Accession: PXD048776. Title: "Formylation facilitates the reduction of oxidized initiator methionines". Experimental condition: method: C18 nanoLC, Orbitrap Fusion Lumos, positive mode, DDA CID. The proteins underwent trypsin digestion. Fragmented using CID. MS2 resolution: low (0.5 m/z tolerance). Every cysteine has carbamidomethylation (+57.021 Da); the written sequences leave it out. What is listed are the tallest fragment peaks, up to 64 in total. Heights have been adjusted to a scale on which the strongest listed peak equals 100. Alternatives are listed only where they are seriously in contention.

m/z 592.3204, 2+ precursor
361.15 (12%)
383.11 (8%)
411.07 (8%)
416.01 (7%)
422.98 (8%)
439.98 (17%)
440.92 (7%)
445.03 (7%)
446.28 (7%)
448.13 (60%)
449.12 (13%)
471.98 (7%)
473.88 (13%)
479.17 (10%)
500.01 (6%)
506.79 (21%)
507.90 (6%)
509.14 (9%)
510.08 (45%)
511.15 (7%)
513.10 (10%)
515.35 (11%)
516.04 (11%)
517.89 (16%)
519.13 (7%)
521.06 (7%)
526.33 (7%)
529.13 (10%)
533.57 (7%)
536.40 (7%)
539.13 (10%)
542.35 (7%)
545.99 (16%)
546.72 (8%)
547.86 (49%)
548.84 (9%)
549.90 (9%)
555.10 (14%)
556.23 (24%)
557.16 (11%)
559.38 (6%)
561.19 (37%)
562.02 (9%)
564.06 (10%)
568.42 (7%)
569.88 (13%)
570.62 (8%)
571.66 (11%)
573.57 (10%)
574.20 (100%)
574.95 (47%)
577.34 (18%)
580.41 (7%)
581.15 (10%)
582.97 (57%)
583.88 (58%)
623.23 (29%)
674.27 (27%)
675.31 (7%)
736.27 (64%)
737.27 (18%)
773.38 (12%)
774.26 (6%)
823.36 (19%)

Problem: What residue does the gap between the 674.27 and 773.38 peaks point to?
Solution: A gap of 99.11 fits valine (V), residue mass 99.07.

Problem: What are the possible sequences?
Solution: (pyro)-QADIVLLSDAR - 95%

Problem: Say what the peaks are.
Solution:
736.27	b7
448.13	y4
582.97	parent-H2O++
510.08	b5
561.19	y5
623.23	b6
674.27	y6
823.36	b8
737.27	b7 isotope
449.12	y4 isotope
773.38	y7
361.15	y3
562.02	y5 isotope
383.11	a4
411.07	b4
511.15	b5 isotope
675.31	y6 isotope
774.26	y7 isotope

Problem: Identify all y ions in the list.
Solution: y3, y4, y5, y6 and y7.

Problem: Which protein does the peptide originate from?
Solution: Adenine deaminase (ade, Q7A9L5), residues 340 to 350.

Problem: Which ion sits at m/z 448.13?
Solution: The peak at m/z 448.13 is the ion y4, which here means the last 4 residues (SDAR), charge 1+.